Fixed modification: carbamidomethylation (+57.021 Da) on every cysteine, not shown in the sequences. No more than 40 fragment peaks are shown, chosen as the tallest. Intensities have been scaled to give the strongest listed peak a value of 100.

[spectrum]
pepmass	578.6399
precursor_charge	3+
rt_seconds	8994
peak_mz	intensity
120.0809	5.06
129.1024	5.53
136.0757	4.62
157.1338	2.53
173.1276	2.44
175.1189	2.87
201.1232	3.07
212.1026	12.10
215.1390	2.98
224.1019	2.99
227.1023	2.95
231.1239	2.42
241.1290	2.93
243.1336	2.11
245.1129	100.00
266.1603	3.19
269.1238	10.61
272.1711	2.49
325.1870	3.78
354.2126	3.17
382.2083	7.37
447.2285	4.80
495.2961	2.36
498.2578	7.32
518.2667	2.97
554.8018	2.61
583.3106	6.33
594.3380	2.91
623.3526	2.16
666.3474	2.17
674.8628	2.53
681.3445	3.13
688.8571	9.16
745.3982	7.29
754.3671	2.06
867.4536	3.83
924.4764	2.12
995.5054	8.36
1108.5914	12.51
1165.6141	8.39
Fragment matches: 212.10: PN internal, 227.10: y2-H2O, 241.13: b4²⁺, 245.11: y2, 266.16: b2, 269.12: GPN internal, 325.19: PNL internal, 382.21: LGPN internal, 498.26: b9²⁺, 554.80: b10²⁺, 583.31: b11²⁺, 594.34: b5, 688.86: b13²⁺, 745.40: b14²⁺, 754.37: b6, 867.45: b7, 924.48: b8, 995.51: b9, 1108.59: b10, 1165.61: b11
Ranking:
1) KHSQICLGALGPNLPE (0.99)
PTMs: only the fixed ones | Elemental formula: C75H124N22O23S | Error: +2.8 ppm | Explained intensity: 78% | Bond coverage: 11 of 15 | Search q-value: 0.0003 | Termini: one end was not made by the enzyme

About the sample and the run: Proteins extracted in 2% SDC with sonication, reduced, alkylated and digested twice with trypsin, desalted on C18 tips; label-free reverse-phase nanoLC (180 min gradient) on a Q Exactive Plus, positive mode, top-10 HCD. Recorded for this sample: organism: Synechococcus; treatment: cyanophage infection. The protease here was trypsin. Frag. method: HCD.